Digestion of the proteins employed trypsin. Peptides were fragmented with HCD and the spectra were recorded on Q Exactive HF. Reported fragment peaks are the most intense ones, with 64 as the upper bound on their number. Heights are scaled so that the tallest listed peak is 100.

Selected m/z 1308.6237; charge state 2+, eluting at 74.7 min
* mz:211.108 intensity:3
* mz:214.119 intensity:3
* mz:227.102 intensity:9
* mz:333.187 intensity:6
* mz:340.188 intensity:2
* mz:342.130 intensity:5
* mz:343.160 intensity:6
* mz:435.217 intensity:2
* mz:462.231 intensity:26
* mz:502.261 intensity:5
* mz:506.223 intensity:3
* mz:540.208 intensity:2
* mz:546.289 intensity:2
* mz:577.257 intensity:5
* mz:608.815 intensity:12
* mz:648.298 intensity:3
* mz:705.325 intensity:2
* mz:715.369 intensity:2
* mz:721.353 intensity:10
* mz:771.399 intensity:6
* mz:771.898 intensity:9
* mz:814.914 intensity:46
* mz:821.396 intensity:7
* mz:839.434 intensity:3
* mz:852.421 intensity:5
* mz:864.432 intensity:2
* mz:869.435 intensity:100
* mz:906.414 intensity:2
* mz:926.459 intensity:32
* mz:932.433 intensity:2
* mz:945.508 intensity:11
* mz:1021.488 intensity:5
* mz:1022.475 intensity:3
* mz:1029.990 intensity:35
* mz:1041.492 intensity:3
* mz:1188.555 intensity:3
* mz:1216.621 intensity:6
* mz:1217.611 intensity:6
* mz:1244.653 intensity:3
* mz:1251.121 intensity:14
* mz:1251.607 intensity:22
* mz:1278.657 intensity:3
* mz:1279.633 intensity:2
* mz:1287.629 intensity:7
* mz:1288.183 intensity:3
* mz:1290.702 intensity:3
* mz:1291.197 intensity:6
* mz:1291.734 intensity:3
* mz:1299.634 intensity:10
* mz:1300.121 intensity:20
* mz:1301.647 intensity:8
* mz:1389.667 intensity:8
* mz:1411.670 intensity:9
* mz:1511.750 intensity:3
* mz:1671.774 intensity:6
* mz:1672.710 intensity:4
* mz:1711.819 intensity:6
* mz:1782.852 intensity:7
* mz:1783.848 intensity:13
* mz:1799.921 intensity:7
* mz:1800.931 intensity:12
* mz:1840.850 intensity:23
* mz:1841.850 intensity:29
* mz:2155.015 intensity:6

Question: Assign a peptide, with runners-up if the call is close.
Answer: DTILDWEDSLPDRDLALADEASR
Estimated probability: 99%

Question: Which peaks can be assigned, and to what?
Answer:
- 814.914: y15^2+
- 1029.990: y18^2+
- 462.231: y4
- 1300.121: precursor-NH3^2+
- 1251.121: y22^2+
- 608.815: y11^2+
- 945.508: y9
- 1299.634: precursor-H2O^2+
- 1411.670: y13-NH3
- 771.898: y14^2+ M+1
- 333.187: y3
- 1671.774: b14
- 771.399: y14^2+
- 1216.621: y11
- 2155.015: b19
- 577.257: y5
- 1021.488: y18-NH3^2+
- 648.298: y6
- 1188.555: b10

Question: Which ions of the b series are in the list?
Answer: b10, b14 and b19.

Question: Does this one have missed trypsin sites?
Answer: Total missed: 1 (after R13).

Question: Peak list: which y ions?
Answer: y3, y4, y5, y6, y9, y11, y14, y15, y18 and y22.

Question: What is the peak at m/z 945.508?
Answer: mz=945.508; ion=y9; description=the last 9 residues (LALADEASR), charge 1+